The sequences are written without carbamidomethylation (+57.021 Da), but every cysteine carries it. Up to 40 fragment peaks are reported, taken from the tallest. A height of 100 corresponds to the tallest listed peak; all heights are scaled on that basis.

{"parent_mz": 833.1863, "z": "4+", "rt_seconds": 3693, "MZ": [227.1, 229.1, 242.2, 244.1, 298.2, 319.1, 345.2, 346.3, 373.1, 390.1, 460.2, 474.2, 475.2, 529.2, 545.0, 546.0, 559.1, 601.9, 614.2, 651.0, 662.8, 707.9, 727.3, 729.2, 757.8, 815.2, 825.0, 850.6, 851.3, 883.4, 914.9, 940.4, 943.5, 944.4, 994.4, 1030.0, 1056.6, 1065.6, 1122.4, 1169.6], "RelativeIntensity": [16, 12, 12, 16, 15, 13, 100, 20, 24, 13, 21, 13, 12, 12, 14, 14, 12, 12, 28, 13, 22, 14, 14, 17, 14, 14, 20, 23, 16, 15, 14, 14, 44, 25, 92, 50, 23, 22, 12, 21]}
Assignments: y3 +PTK (345.2), y4 +D (460.2), y7 +GIV (729.2), y9 +EK[Butyryl] (1056.6), y10 +I (1169.6), y11^2 +M (651.0), y12^2 +N (707.9), y14^2 +WV (850.6), y15^2 +E (914.9), y16^2 +G (943.5), y17^2 +T (994.4), y18^2 +A (1030.0), y20^2 +NA (1122.4), b2 +LK (242.2), b5 +NEE (614.2), b6 +I (727.3), b8 +GV (883.4), b9 +G (940.4)
Proposed sequence: LKNEEIGVGFNAATGEWVNMIEK[Butyryl]GIVDPTK - possible
Precursor neutral mass: 3328.716 Da

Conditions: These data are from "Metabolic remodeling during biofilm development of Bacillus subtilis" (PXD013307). The sample originates from Bacillus subtilis subsp. subtilis NCIB 3610 = ATCC 6051 = DSM 10. Enzyme: trypsin. The fragmentation method was HCD. Fragment m/z values are accurate only to about 0.5.